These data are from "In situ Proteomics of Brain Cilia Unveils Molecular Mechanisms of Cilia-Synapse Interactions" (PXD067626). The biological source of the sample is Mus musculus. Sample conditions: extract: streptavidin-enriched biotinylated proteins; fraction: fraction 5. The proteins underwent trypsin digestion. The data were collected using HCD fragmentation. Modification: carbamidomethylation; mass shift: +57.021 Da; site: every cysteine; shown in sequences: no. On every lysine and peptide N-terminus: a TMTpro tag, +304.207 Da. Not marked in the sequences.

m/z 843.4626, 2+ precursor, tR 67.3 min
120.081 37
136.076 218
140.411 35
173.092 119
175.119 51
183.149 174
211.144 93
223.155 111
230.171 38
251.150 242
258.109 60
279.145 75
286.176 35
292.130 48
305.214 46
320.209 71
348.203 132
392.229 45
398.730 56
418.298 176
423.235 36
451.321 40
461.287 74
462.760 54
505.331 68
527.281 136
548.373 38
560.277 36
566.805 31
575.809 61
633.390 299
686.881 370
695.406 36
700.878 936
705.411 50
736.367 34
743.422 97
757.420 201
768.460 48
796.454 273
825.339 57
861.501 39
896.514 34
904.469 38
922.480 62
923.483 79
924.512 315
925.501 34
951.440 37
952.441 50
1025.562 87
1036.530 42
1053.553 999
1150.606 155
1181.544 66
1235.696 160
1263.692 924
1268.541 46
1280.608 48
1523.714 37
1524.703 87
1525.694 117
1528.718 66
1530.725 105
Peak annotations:
173.092  y2 +PG
286.176  y3 +L
423.235  y4 +H
418.298  b1 +L
505.331  b2 +S
633.390  b3 +Q
796.454  b4 +Y
924.512  b5 +Q
1053.553  b6 +E
1150.606  b7 +P
1263.692  b8 +I
700.878  b9 2+ +H
757.420  b10 2+ +L
1036.530  b6-NH3
768.460  a4
896.514  a5
1025.562  a6
1235.696  a8
183.149  PI-CO internal
211.144  PI internal
223.155  IH-CO internal
251.150  IH internal
258.109  QE internal
292.130  QY internal
348.203  PIH internal
461.287  PIHL internal
136.076  Imm-Y
305.214  tag ion
Top hit: LSQYQEPIHLPG
Assignment confidence: near certain
Elemental formula: C71[13C]7H121N17[15N]2O22 | Monoisotopic mass: 1684.9109 Da | Intensity explained: 72% | Bond coverage: 10 of 11 | Precursor neutral mass: 1684.911 Da | Termini: one end was not made by the enzyme | Order not shown by the fragments: P11-G12